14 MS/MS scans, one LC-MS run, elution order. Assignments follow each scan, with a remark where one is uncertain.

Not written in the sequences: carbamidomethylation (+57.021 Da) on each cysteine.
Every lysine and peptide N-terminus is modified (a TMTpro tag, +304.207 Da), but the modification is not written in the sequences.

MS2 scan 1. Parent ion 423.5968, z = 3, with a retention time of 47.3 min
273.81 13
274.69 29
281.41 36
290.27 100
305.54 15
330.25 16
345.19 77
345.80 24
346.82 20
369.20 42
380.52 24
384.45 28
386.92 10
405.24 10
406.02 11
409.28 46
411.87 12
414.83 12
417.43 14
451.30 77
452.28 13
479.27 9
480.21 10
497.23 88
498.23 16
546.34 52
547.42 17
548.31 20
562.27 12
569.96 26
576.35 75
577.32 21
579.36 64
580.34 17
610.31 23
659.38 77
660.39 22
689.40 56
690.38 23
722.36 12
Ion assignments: 369.20 -> y3 +GHR; 497.23 -> y4 +Q; 610.31 -> y5 +L; 546.34 -> b2 +LQ; 659.38 -> b3 +L; 386.92 -> b4++ +L; 451.30 -> b5++ +Q; 479.27 -> b6++ +G; 548.31 -> b7++ +H; 480.21 -> y4-NH3; 498.23 -> y4 13C; 547.42 -> b2 13C; 660.39 -> b3 13C
Call: LQLLQGHR
Certainty: 99%
Intensity explained: 37%; Backbone bonds with an ion: 6 of 7; Observed mass: 1267.769 Da; Specificity: one end was not made by the enzyme

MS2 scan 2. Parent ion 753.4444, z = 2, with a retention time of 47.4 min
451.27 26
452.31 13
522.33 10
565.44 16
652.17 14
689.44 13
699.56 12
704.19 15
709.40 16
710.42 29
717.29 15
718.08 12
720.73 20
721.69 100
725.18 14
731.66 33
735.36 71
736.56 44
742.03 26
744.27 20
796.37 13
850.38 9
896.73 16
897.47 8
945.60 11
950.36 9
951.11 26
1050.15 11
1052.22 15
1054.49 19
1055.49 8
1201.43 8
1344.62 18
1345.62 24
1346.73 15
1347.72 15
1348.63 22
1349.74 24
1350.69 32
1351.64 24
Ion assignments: 451.27 -> y1 +K; 522.33 -> y2 +A; 710.42 -> y4 +TS; 896.73 -> y6 +SV; 1054.49 -> y8 +GT; 796.37 -> b5; 897.47 -> b6 +T; 744.27 -> parent-H2O++
Call: FGTSVTSAK
Certainty: 90%
Intensity explained: 17%; Backbone bonds with an ion: 6 of 8; Observed mass: 1504.874 Da; Specificity: one end was not made by the enzyme

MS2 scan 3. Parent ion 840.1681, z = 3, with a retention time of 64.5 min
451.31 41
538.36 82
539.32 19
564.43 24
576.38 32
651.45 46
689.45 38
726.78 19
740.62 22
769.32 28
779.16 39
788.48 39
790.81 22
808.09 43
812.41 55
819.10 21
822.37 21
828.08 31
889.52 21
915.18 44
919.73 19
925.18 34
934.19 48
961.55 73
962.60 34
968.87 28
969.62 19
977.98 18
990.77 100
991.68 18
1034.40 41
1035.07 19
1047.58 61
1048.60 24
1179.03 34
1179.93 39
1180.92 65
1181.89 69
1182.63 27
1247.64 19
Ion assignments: 451.31 -> y1 +K; 538.36 -> y2 +S; 651.45 -> y3 +I; 788.48 -> y4 +H; 889.52 -> y5 +T; 1047.58 -> y7 +GT; 1247.64 -> y9 +TV; 779.16 -> y12++ +PVL; 915.18 -> y15++ +GSQ; 576.38 -> b3 +SIA; 689.45 -> b4 +I; 961.55 -> b7 +GSQ; 934.19 -> b16++; 990.77 -> b17++ +I; 1034.40 -> b18++ +S; 925.18 -> b16-H2O++; 539.32 -> y2 13C; 962.60 -> b7 13C; 1048.60 -> y7 13C
Call: SIAIGSQPVLTVGTTHISK selected as M+1
Certainty: 99%
Intensity explained: 56%; Backbone bonds with an ion: 10 of 18; Observed mass: 2517.482 Da (M+1 peak)

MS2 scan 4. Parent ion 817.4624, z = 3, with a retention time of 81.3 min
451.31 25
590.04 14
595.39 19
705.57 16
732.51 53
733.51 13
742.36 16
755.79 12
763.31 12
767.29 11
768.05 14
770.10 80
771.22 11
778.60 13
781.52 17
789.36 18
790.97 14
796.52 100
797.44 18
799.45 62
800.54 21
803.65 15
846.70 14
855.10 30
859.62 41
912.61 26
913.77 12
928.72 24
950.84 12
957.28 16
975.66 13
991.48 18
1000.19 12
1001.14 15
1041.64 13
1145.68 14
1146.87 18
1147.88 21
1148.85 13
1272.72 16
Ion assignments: 451.31 -> y1 +K; 595.39 -> y3 +GS; 742.36 -> y4 +F; 799.45 -> y5 +G; 912.61 -> y6 +I; 1041.64 -> y7 +E; 590.04 -> y8++ +H; 975.66 -> b7; 1272.72 -> b10 +LLA; 705.57 -> b11++ +H; 770.10 -> b12++ +E; 855.10 -> b14++ +IG; 928.72 -> b15++ +F; 957.28 -> b16++ +G; 781.52 -> y5-H2O; 991.48 -> b17-H2O++; 800.54 -> y5 13C; 913.77 -> y6 13C
Call: ICAGPTALLAHEIGFGSK
Certainty: 99%
Intensity explained: 49%; Backbone bonds with an ion: 9 of 17; Observed mass: 2449.365 Da; Specificity: one end was not made by the enzyme

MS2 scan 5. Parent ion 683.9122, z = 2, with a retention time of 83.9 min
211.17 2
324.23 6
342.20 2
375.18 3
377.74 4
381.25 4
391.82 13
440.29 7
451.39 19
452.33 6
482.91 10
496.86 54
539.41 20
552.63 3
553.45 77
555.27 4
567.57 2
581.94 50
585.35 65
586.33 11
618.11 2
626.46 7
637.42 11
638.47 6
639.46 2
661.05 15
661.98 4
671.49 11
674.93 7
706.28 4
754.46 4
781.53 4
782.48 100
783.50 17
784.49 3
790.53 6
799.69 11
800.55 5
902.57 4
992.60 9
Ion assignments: 375.18 -> y3 +IGW; 585.35 -> y5 +PL; 555.27 -> b2 +HL; 626.46 -> b3 +A; 782.48 -> b5 +GV; 391.82 -> b5++; 992.60 -> b7 +PL; 496.86 -> b7++; 553.45 -> b8++ +I; 581.94 -> b9++ +G; 754.46 -> a5; 674.93 -> parent-H2O++; 586.33 -> y5 13C; 783.50 -> b5 13C
Call: HLAGVPLIGW
Certainty: 99%
Intensity explained: 70%; Backbone bonds with an ion: 6 of 9; Observed mass: 1365.810 Da; Specificity: one end was not made by the enzyme

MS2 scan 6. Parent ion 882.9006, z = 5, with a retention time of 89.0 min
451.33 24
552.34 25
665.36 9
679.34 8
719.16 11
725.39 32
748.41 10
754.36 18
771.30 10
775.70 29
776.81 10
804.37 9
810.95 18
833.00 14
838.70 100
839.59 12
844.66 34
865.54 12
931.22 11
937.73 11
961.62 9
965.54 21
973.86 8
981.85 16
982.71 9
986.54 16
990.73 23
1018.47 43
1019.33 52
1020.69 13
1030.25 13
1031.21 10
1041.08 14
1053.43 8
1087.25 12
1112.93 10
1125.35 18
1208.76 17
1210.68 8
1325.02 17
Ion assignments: 451.33 -> y1 +K; 552.34 -> y2 +T; 665.36 -> y3 +L; 1019.33 -> y7; 833.00 -> y13++; 931.22 -> y15++ +VP; 981.85 -> y16++ +T; 719.16 -> b7++; 775.70 -> b8++ +I; 804.37 -> b9++ +G; 973.86 -> b13++; 1087.25 -> b15++ +IL; 1325.02 -> b20++; 961.62 -> b3-NH3
Call: IKQESNQIGPEGGILSSTTVPLVQASFPEGALTK selected as M+1
Certainty: 80%
Observed mass: 4409.467 Da (M+1 peak)

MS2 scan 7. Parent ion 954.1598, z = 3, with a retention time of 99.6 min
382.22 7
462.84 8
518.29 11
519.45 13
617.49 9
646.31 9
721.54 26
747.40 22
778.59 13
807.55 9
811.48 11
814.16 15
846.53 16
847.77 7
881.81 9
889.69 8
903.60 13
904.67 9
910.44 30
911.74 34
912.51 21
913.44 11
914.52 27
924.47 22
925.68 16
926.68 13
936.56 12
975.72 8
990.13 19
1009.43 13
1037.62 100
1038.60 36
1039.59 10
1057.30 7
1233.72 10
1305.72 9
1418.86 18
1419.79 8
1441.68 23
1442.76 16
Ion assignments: 518.29 -> y4; 646.31 -> y5 +Q; 747.40 -> y6 +T; 910.44 -> y7 +Y; 1009.43 -> y8 +V; 1441.68 -> y12; 721.54 -> y12++; 778.59 -> y13++ +N; 814.16 -> y14++ +A; 911.74 -> y16++ +PV; 811.48 -> b4; 924.47 -> b5 +L; 462.84 -> b5++; 1037.62 -> b6 +L; 519.45 -> b6++; 1233.72 -> b8 +PV; 617.49 -> b8++; 1418.86 -> b10 +AN; 975.72 -> b15++; 1057.30 -> b16++ +Y; 1038.60 -> b6 13C; 1419.79 -> b10 13C; 1442.76 -> y12 13C
Call: MDIFLLPVANPDGYVYTQTQNR selected as M+1
Certainty: 85%
Other possibilities: MDIFLLPVAN(+0.98)PDGYVYTQTQNR, probability 10%
The extra dalton could be deamidation or an isotope peak.
Intensity explained: 68%; Backbone bonds with an ion: 11 of 21; Observed mass: 2859.458 Da (M+1 peak)

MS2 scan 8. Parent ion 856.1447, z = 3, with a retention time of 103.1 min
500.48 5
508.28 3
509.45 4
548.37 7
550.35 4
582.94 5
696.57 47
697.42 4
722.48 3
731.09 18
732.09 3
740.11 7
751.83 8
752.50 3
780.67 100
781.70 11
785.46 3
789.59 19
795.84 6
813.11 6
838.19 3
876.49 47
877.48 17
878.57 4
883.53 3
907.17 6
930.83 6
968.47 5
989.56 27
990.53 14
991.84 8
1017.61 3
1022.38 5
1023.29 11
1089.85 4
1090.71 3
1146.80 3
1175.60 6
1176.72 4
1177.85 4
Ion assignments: 508.28 -> y4; 722.48 -> y6 +N(+0.98)V; 876.49 -> y8 +PG; 989.56 -> y9 +L; 1175.60 -> y11 +SV; 1017.61 -> b7; 696.57 -> b10++ +FQV; 740.11 -> b11++ +S; 789.59 -> b12++ +V; 1023.29 -> y19-H2O++; 731.09 -> b11-H2O++; 780.67 -> b12-H2O++; 877.48 -> y8 13C; 990.53 -> y9 13C; 1176.72 -> y11 13C
Call: QALVDSVFQVSVLPGN(+0.98)VGYLR
Certainty: 85%
Intensity explained: 73%; Backbone bonds with an ion: 7 of 20; Observed mass: 2565.412 Da

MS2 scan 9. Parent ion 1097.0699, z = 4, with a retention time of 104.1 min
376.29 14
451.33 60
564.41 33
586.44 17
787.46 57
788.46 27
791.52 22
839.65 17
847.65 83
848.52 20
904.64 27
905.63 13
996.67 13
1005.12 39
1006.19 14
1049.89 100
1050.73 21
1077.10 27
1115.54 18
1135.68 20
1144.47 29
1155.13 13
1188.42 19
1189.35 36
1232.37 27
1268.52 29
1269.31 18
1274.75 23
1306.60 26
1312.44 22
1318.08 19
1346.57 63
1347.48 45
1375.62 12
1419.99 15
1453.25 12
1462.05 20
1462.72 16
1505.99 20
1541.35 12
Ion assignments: 451.33 -> y1 +K; 564.41 -> y2 +I; 791.52 -> y4 +NL; 904.64 -> y5 +L; 1049.89 -> y17++; 1115.54 -> y18++ +M; 1232.37 -> y20++ +SF; 1318.08 -> y22++ +GN; 1346.57 -> y23++ +G; 1419.99 -> y24++ +F; 376.29 -> b1 +A; 586.44 -> b3 +PI; 787.46 -> b5 +SN; 1375.62 -> b11; 847.65 -> b14++ +GNF; 1005.12 -> b18++; 1144.47 -> b20++ +FM; 788.46 -> b5 13C; 905.63 -> y5 13C
Call: APISNPGM(+15.99)SEAGNFGGNSFMPAN(+0.98)GLTVAQNQVLNLIK selected as M+1
Certainty: 65%
Other possibilities: APISNPGM(+15.99)SEAGNFGGNSFMPANGLTVAQN(+0.98)QVLNLIK selected as M+1, probability 10%
Observed mass: 4384.250 Da (M+1 peak)

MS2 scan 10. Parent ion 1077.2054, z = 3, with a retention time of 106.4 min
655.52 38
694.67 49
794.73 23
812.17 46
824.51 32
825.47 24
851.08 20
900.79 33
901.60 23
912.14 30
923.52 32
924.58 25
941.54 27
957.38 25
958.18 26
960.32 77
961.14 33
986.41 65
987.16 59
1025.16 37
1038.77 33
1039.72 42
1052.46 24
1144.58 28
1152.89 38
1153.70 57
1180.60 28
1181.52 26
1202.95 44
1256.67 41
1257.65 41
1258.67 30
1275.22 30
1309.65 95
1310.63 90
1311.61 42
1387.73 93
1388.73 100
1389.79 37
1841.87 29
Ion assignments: 1388.73 -> y9; 794.73 -> y11++ +SL; 912.14 -> y13++ +SF; 1025.16 -> y15++ +EP; 1052.46 -> b6; 1180.60 -> b7 +Q; 1309.65 -> b8 +E; 1275.22 -> b18++; 812.17 -> b11-H2O++; 960.32 -> y14++ or b14-H2O++
Call: DMQEMLQEPSFSLPYWN(+0.98)FATGK selected as M+1
Certainty: 30%
Other possibilities: DMQEMLQ(+0.98)EPSFSLPYWNFATGK selected as M+1, probability 25%; DMQEMLQEPSFSLPYWNFATGK selected as M+2, probability 10%
The extra dalton could be deamidation or an isotope peak.
Observed mass: 3228.594 Da (M+1 peak)

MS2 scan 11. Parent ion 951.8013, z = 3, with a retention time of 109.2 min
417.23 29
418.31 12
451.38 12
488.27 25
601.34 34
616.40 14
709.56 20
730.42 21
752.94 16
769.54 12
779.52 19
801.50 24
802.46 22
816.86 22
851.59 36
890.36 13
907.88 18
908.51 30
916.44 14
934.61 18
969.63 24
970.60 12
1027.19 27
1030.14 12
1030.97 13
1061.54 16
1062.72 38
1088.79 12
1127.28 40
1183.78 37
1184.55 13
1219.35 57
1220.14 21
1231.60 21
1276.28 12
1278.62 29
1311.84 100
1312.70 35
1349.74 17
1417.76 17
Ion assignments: 417.23 -> y4; 488.27 -> y5 +A; 601.34 -> y6 +L; 730.42 -> y7 +E; 801.50 -> y8 +A; 1061.54 -> y10 +IF; 1278.62 -> y12 +GC; 1349.74 -> y13 +A; 769.54 -> b4; 969.63 -> b6 +SI; 1231.60 -> b8 +DM(+15.99); 616.40 -> b8++; 1417.76 -> b9 +W; 709.56 -> b9++; 752.94 -> b10++ +S; 816.86 -> b12++ +AG; 1027.19 -> b15++ +CIF; 1062.72 -> b16++ +A; 1127.28 -> b17++ +E; 1183.78 -> b18++ +L; 1219.35 -> b19++ +A; 1276.28 -> b20++ +N; 1311.84 -> b21++ +A; 779.52 -> b11-H2O++; 970.60 -> b6 13C
Call: LYSTSIDM(+15.99)WSAGCIFAELANAGR
Certainty: 99%
Intensity explained: 71%; Backbone bonds with an ion: 15 of 22; Observed mass: 2852.382 Da

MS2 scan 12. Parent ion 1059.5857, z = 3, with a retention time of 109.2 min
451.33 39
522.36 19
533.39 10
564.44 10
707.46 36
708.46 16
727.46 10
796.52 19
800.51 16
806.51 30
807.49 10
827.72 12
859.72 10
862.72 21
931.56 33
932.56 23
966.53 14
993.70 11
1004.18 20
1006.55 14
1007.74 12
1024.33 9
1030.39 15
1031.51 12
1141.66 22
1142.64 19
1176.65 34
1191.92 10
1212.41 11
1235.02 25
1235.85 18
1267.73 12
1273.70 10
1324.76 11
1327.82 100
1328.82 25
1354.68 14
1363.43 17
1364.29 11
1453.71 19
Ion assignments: 451.33 -> y1 +K; 522.36 -> y2 +A; 707.46 -> y4 +NA; 806.51 -> y5 +V; 1006.55 -> y7 +SL; 533.39 -> b2 +LD; 800.51 -> b5 +PGL; 931.56 -> b6 +M; 1141.66 -> b8 +PL; 827.72 -> b14++; 708.46 -> y4 13C; 807.49 -> y5 13C; 932.56 -> b6 13C; 1142.64 -> b8 13C
Call: LDPGLMPLPDTAAGLEWSSLVNAAK selected as M+2
Certainty: 90%
Intensity explained: 38%; Backbone bonds with an ion: 10 of 24; Observed mass: 3175.735 Da (M+2 peak)

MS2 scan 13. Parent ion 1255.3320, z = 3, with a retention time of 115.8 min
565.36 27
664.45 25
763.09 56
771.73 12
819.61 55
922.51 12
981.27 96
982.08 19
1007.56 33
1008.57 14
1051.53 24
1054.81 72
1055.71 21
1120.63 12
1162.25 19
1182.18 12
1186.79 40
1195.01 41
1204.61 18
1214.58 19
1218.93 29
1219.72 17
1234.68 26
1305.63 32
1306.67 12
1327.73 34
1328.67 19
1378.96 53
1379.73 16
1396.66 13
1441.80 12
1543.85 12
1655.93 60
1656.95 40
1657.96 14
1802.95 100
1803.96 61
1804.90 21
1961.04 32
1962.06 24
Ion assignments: 565.36 -> y2 +NK; 664.45 -> y3 +V; 1007.56 -> y6 +DEV; 1120.63 -> y7 +I; 1234.68 -> y8 +N; 1305.63 -> y9 +A; 1961.04 -> y15; 981.27 -> y15++; 1054.81 -> y16++ +F; 1218.93 -> y19++ +NTL; 922.51 -> b6; 1051.53 -> b7 +E; 1214.58 -> b8 +Y; 1327.73 -> b9 +I; 1441.80 -> b10 +N; 1655.93 -> b12 +TL; 1802.95 -> b13 +F; 1378.96 -> b22++; 1008.57 -> y6 13C; 1306.67 -> y9 13C; 1328.67 -> b9 13C; 1803.96 -> b13 13C; 1962.06 -> y15 13C
Call: ADFNAVEYINTLFPTEQSLANIDEVVNK selected as M+1
Certainty: 99%
Intensity explained: 66%; Backbone bonds with an ion: 13 of 27; Observed mass: 3762.974 Da (M+1 peak)

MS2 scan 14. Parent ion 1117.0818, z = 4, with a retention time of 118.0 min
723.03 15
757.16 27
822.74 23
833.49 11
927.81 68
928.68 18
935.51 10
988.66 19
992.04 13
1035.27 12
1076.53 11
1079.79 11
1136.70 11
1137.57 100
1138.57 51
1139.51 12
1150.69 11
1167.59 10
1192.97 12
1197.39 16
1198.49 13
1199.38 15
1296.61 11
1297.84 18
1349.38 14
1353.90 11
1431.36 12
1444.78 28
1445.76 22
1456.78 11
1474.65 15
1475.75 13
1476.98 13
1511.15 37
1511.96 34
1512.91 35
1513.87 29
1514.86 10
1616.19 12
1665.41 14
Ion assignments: 833.49 -> y7; 1512.91 -> y13; 757.16 -> y13++; 822.74 -> y14++ +M; 927.81 -> y16++ +PI; 1035.27 -> y18++ +SQ; 1197.39 -> y21++ +PNL; 1511.15 -> y27++; 1616.19 -> y29++ +PL; 1137.57 -> b8; 1444.78 -> b11 +PPL; 1138.57 -> b8 13C; 1445.76 -> b11 13C; 1513.87 -> y13 13C
Call: MQSSIN(+0.98)GNPPLPNPFGDPNLSQPIMPIQQNVADILFVR selected as M+1
Certainty: 65%
Other possibilities: MQSSINGN(+0.98)PPLPNPFGDPNLSQPIMPIQQNVADILFVR selected as M+1, probability 20%
Observed mass: 4464.298 Da (M+1 peak)

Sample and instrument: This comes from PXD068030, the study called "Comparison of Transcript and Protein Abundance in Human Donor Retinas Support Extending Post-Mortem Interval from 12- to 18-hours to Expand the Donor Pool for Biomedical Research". The sample comes from Homo sapiens. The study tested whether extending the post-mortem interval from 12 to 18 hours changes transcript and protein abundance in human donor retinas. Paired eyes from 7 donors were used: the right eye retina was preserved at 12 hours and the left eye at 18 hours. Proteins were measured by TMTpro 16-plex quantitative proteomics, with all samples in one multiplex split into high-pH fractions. Experimental condition: material: retina (macular punch inferior to fovea); mixed in multiplex: post-mortem interval 12 h and 18 h, 7 donors; fraction: high pH fraction 32% acetonitrile. The enzyme used for digestion was trypsin. These are CID spectra acquired on Orbitrap Eclipse. Low-resolution MS/MS; allow 0.5 m/z on fragment masses.